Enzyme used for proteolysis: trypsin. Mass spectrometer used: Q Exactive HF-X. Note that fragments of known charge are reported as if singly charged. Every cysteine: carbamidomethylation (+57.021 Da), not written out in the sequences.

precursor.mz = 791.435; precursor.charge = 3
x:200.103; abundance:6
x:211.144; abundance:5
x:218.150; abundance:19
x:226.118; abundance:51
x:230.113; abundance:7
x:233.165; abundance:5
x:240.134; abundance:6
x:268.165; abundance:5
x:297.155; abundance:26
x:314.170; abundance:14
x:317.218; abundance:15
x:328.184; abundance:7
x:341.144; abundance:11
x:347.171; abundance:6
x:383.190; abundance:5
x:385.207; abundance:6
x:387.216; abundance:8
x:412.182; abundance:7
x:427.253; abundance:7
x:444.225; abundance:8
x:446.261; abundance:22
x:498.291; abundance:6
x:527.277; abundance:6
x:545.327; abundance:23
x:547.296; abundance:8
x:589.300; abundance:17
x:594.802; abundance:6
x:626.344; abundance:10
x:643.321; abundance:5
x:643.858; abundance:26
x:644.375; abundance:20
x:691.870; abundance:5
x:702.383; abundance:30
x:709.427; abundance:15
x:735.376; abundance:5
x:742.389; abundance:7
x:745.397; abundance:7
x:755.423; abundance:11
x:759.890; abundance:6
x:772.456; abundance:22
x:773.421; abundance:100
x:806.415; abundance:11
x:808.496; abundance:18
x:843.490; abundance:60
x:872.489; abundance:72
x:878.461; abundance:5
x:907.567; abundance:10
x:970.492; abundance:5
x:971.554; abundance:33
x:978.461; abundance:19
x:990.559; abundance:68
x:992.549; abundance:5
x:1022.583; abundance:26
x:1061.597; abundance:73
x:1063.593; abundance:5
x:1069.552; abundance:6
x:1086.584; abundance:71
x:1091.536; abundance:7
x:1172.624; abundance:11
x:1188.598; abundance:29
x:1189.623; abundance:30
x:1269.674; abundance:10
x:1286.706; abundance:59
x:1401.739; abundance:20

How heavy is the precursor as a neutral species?
In daltons, 2371.283, from (m/z − 1.00728) × 3.

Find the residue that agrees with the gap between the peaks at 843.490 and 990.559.
The gap comes to 147.069. The residue that fits is phenylalanine (F), residue mass 147.068.

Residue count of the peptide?
Number of residues: 22.

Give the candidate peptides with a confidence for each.
KM[Oxidation]LAELAVVDPQAFAQVVEVAK (very high)

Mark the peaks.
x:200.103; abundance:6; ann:internal QA
x:211.144; abundance:5; ann:n/a
x:218.150; abundance:19; ann:y2
x:226.118; abundance:51; ann:internal PQ
x:230.113; abundance:7; ann:n/a
x:233.165; abundance:5; ann:n/a
x:240.134; abundance:6; ann:n/a
x:268.165; abundance:5; ann:n/a
x:297.155; abundance:26; ann:internal PQA
x:314.170; abundance:14; ann:internal LAE
x:317.218; abundance:15; ann:y3
x:328.184; abundance:7; ann:internal VVE
x:341.144; abundance:11; ann:internal DPQ
x:347.171; abundance:6; ann:internal QAF
x:383.190; abundance:5; ann:n/a
x:385.207; abundance:6; ann:internal AELA
x:387.216; abundance:8; ann:b7++
x:412.182; abundance:7; ann:internal DPQA
x:427.253; abundance:7; ann:internal LAEL
x:444.225; abundance:8; ann:internal PQAF
x:446.261; abundance:22; ann:y4
x:498.291; abundance:6; ann:n/a
x:527.277; abundance:6; ann:n/a
x:545.327; abundance:23; ann:y5
x:547.296; abundance:8; ann:n/a
x:589.300; abundance:17; ann:b5
x:594.802; abundance:6; ann:n/a
x:626.344; abundance:10; ann:n/a
x:643.321; abundance:5; ann:internal PQAFAQ
x:643.858; abundance:26; ann:y12++
x:644.375; abundance:20; ann:n/a
x:691.870; abundance:5; ann:b13++
x:702.383; abundance:30; ann:b6
x:709.427; abundance:15; ann:b7-CH4SO
x:735.376; abundance:5; ann:n/a
x:742.389; abundance:7; ann:y14-NH3++
x:745.397; abundance:7; ann:n/a
x:755.423; abundance:11; ann:n/a
x:759.890; abundance:6; ann:n/a
x:772.456; abundance:22; ann:y7
x:773.421; abundance:100; ann:b7
x:806.415; abundance:11; ann:n/a
x:808.496; abundance:18; ann:b8-CH4SO
x:843.490; abundance:60; ann:y8
x:872.489; abundance:72; ann:b8
x:878.461; abundance:5; ann:n/a
x:907.567; abundance:10; ann:n/a
x:970.492; abundance:5; ann:n/a
x:971.554; abundance:33; ann:b9
x:978.461; abundance:19; ann:n/a
x:990.559; abundance:68; ann:y9
x:992.549; abundance:5; ann:n/a
x:1022.583; abundance:26; ann:b10-CH4SO
x:1061.597; abundance:73; ann:y10
x:1063.593; abundance:5; ann:n/a
x:1069.552; abundance:6; ann:b10-NH3
x:1086.584; abundance:71; ann:b10
x:1091.536; abundance:7; ann:n/a
x:1172.624; abundance:11; ann:y11-NH3
x:1188.598; abundance:29; ann:n/a
x:1189.623; abundance:30; ann:n/a
x:1269.674; abundance:10; ann:y12-NH3
x:1286.706; abundance:59; ann:y12
x:1401.739; abundance:20; ann:y13

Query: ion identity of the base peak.
m/z 773.421 is labelled b7, which refers to the first 7 residues (KMLAELA), charge 1+.

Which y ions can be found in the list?
y2, y3, y4, y5, y7, y8, y9, y10, y12 and y13.

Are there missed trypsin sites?
Yes; the enzyme missed 1, after K1.